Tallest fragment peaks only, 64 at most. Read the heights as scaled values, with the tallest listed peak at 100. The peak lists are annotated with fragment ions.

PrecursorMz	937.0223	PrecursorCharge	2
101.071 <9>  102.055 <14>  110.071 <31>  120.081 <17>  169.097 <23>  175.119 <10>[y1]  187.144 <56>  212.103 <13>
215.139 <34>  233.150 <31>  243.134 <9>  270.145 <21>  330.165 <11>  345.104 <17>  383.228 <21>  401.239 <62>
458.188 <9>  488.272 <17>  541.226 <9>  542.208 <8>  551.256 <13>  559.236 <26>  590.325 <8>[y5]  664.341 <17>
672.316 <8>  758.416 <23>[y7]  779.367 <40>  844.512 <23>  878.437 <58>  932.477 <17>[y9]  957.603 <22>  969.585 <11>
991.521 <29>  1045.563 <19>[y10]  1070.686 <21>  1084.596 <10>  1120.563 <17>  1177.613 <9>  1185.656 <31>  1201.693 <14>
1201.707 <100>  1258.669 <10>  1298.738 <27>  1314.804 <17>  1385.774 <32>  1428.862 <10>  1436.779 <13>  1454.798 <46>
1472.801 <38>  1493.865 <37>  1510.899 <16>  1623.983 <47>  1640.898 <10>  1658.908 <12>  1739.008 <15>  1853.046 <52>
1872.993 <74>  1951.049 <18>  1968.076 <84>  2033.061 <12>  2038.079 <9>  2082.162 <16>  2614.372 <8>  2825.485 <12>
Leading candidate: NDIMLIKLSSPATLNSR, probability 0.45

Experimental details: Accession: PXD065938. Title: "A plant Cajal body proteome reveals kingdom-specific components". Biological source: Nicotiana benthamiana. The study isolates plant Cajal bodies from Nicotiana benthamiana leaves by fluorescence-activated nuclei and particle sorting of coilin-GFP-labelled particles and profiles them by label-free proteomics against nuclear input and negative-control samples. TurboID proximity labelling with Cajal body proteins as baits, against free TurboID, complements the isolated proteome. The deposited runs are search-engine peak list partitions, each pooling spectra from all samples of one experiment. Experimental condition: material: leaf nuclear fractions and isolated Cajal bodies; extract: fluorescence-activated sorted nuclei and particles, crosslink reversed; method: label-free, Orbitrap Exploris 480, top20 HCD; pooled peak list. Proteins were subjected to digestion with trypsin. Where isotope peaks gave a fragment's charge, it was converted to its singly charged m/z.